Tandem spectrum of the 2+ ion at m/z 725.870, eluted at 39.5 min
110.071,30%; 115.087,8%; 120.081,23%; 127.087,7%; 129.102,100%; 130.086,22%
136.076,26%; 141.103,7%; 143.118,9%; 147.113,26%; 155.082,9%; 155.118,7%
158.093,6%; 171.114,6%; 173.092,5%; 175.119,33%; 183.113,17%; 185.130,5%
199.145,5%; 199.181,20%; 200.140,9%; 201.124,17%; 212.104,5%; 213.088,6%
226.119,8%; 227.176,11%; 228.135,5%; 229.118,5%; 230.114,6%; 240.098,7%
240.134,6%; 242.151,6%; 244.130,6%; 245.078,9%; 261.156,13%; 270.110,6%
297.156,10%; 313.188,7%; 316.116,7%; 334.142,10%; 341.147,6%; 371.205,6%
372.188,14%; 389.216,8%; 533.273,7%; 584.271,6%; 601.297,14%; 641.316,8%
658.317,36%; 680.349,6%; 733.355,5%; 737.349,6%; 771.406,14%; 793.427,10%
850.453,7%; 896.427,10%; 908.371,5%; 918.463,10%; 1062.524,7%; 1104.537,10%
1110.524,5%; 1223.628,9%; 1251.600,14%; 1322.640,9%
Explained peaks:
m/z 120.08: Imm-F
m/z 129.10: y1-H2O
m/z 130.09: y1-NH3
m/z 147.11: y1
m/z 183.11: b2-NH3
m/z 200.14: b2
m/z 244.13: y2-NH3
m/z 261.16: y2
m/z 270.11: internal GPD
m/z 334.14: internal FGE
m/z 341.15: internal PDQ
m/z 371.21: y3-H2O
m/z 372.19: y3-NH3
m/z 389.22: y3
m/z 533.27: b5
m/z 584.27: y5-NH3
m/z 601.30: y5
m/z 658.32: y6
m/z 680.35: b6
m/z 771.41: y7
m/z 793.43: b7
m/z 850.45: b8
m/z 918.46: y8
m/z 1062.52: b10
m/z 1104.54: y10
m/z 1251.60: y11
m/z 1322.64: y12
Candidate sequences:
1. KAFGEFLGPDQNK, 0.99
Monoisotopic mass: 1449.7252 Da; Bond coverage: 10 of 12; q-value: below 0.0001; Protein match: S-formylglutathione hydrolase (ESD, A0A5F9CIR3); Protein's organism: Oryctolagus cuniculus; Precursor neutral mass: 1449.725 Da

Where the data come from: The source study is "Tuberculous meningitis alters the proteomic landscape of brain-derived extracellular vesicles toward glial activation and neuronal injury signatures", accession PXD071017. The sample comes from Oryctolagus cuniculus. Sample details: material: brain-derived extracellular vesicles. Digestion of the proteins employed trypsin. Acquisition was done on Orbitrap Exploris 240.